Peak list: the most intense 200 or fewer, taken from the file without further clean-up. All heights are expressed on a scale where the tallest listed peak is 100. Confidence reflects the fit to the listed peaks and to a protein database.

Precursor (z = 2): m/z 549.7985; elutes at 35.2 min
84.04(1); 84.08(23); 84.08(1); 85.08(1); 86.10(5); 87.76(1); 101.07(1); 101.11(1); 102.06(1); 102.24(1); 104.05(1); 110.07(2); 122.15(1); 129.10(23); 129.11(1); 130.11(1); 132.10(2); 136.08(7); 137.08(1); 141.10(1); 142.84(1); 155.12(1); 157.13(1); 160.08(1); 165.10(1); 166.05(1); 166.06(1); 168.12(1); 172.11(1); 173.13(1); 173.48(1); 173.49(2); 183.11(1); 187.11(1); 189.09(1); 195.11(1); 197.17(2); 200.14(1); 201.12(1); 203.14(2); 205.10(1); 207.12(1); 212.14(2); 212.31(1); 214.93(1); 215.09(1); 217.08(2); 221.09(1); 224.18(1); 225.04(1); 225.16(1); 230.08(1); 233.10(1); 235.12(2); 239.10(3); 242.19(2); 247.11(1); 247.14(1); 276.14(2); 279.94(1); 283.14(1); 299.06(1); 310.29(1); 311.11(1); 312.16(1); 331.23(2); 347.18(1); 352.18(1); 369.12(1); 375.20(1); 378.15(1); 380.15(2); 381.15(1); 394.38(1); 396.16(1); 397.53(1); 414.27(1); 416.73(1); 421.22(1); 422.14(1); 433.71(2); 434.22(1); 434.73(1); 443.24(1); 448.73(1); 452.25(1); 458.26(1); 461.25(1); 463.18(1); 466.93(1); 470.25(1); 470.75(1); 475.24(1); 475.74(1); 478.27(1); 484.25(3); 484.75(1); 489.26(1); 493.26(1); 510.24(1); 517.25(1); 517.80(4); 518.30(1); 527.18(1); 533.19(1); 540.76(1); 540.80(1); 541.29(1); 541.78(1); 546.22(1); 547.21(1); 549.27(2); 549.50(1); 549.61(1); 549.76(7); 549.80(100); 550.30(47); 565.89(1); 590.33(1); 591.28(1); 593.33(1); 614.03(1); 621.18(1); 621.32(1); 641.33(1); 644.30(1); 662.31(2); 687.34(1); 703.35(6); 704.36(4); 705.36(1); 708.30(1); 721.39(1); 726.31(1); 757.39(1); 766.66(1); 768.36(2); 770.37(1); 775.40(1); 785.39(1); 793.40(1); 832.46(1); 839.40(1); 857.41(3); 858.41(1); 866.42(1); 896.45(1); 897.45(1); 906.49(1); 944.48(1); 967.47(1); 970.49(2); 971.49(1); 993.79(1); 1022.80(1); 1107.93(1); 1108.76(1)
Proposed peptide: KLSEYM[Oxidation]KAL (secure)
Mods: oxidation on M6; Molecular formula: C49H83N11O15S; Precursor mass error: +3.1 ppm; Intensity explained: 66%; Species: Homo sapiens; Residues whose order the peaks leave open: none
Fragment ions:
mz,ion
549.80,parent^2
550.30,parent^2 13C
84.08,imm. K-17
136.08,imm. Y
86.10,imm. L/I
704.36,b6-64
517.80,parent-64^2
484.25,b8^2
857.41,y7
768.36,b6
380.15,internal SEY
970.49,y8
242.19,b2
203.14,y2
132.10,y1
331.23,y3
839.40,y7-18
518.30,parent-64^2 13C
896.45,b7
101.11,a1
858.41,y7 13C
484.75,b8^2 13C
527.18,internal SEYM[Oxidation]
224.18,b2-18
832.46,b7-64
475.24,b8-18^2
478.27,y4
906.49,y8-64
414.27,y4-64
641.33,y5
102.06,imm. E
621.32,b5
85.08,imm. K-17 13C
540.80,parent-18^2
593.33,a5
104.05,imm. M
84.04,imm. E-18
705.36,b6-64 13C
897.45,b7 13C
971.49,y8 13C
541.29,parent-17^2
458.26,b4
448.73,b7^2
510.24,internal YM[Oxidation]KA
225.16,b2-17
770.37,y6
381.15,internal SEY 13C
347.18,internal M[Oxidation]KA
137.08,imm. Y 13C

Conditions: Organism of origin: Homo sapiens. The study characterises the HLA class I immunopeptidome of an Ewing sarcoma cell line expressing HLA-A*02:01 to find presented epitopes of the tumour-associated antigen LOXHD1. Cells were analysed before and after interferon gamma exposure, and the eluted peptides were fractionated into pools before LC-MS. The sample: run type: fraction series; strain: SK-N-MC expressing HLA-A*02:01; material: cells; health: Ewing sarcoma; treatment: interferon gamma; dose: 100 IU/mL; time: 24 h; extract: HLA class I peptides (bb7.2 immunoprecipitation); fraction: 1. The peptides were analyzed without enzymatic digestion. Mass spectrometer: Orbitrap Fusion. Fragmentation method: HCD.